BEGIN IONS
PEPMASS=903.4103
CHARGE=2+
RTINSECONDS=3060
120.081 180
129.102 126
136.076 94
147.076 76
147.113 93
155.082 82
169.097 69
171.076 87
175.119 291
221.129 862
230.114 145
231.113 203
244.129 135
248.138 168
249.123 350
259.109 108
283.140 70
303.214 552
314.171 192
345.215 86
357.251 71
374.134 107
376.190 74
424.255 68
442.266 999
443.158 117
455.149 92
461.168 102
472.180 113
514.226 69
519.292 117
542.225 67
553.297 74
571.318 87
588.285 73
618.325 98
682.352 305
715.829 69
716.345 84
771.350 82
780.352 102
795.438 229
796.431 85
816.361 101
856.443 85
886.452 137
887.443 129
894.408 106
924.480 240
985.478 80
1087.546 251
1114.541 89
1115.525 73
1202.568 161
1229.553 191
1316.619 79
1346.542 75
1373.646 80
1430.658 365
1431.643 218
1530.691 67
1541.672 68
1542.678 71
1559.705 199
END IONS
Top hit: QFDSVDEEADVEPPTK 99%
Modifications: none
Theoretical neutral mass: 1804.8003 Da
Matched intensity: 29%
Cleavages seen: 9 of 15
Measured neutral mass: 1804.806 Da
Order not fixed by the main ion series: Q1-F2, D3-V5, A9-V11, P14-T15
Marked peaks: 147.113 (y1+), 345.215 (y3+), 442.266 (y4+), 571.318 (y5+), 856.443 (y8+), 985.478 (y9+), 1114.541 (y10+), 1229.553 (y11+), 1530.691 (y14+), 129.102 (y1-H2O+), 424.255 (y4-H2O+), 553.297 (y5-H2O+), 259.109 (b2-NH3+), 374.134 (b3-NH3+), 461.168 (b4-NH3+), 1346.542 (b12-H2O+), 248.138 (a2+), 894.408 (parent-H2O++), 120.081 (immonium F)

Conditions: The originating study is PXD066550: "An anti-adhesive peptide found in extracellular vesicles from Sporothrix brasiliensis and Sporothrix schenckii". Taxon: Sporothrix sp. Proteolysis was carried out with trypsin. Spectra from Orbitrap Exploris 480, fragmentation method HCD.